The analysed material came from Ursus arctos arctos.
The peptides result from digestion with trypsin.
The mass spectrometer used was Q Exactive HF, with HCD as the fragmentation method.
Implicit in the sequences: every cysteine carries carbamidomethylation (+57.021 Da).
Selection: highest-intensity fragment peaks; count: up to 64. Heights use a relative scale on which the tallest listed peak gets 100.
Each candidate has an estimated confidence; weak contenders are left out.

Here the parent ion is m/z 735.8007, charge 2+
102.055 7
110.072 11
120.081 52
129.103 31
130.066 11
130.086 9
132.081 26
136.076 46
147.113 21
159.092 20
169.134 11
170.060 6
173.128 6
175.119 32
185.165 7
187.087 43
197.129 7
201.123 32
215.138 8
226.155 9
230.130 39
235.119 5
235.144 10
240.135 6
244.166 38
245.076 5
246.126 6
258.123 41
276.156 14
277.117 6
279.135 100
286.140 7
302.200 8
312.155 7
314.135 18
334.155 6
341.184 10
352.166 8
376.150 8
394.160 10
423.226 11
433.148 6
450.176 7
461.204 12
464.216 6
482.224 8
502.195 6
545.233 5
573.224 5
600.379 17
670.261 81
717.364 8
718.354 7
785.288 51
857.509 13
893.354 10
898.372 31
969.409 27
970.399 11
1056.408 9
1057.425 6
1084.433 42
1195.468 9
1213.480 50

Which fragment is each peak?
y1 +R	175.119
y3 +CD	450.176
y5 +GY	670.261
y6 +D	785.288
y7 +L	898.372
y8 +A	969.409
y9 +D	1084.433
y10 +E	1213.480
b2 +AW	258.123
b4 +ED	502.195
b5 +A	573.224
y3-NH3	433.148
y10-H2O	1195.468
a2	230.130
a5	545.233
int ED	245.076
int LDG	286.140
imm. E	102.055
imm. Y	136.076
imm. W	159.092

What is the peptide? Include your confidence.
1. AWEDALDGYCDR (confidence 99%)

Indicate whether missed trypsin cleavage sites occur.
Missed cleavages: none.

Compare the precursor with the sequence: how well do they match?
Calculated m/z 735.8013 implies an error of -0.9 ppm.